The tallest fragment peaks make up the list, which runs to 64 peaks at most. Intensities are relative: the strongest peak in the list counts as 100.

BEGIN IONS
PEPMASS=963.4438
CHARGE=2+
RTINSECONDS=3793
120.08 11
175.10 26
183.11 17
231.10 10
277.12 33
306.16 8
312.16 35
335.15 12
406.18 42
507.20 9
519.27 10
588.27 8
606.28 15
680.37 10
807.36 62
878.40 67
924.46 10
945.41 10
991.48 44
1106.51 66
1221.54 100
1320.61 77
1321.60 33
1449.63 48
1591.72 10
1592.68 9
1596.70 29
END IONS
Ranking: {"VTEFEVDDLAC[Carbamidomethyl]QIAC[Carbamidomethyl]R": 0.99}
Formula: C80H128N22O29S2; Mass error: +3.7 ppm; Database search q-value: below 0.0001; From protein: 3-oxoacyl-[acyl-carrier-protein] synthase 2 (fabF, Q57EQ6); Residues: 36-51; Precursor neutral mass: 1924.873 Da; Order taken from the database: V1-E3, C11-Q12, C15-R16
Marked peaks:
y10: 1221.54
y11: 1320.61
y7: 878.40
y9: 1106.51
y6: 807.36
y12: 1449.63
y8: 991.48
y3: 406.18
b3-18: 312.16
EF internal: 277.12
y13: 1596.70
b2-18: 183.11
b5: 606.28
y2: 335.15
Imm-F: 120.08
TE internal: 231.10
b14: 1591.72
y4: 519.27
b5-18: 588.27

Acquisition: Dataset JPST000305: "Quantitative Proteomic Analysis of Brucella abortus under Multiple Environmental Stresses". Source species: Brucella abortus. Recorded for this sample: strain: 104-M; material: cells. The digesting enzyme was trypsin. Analysis was carried out on Q Exactive.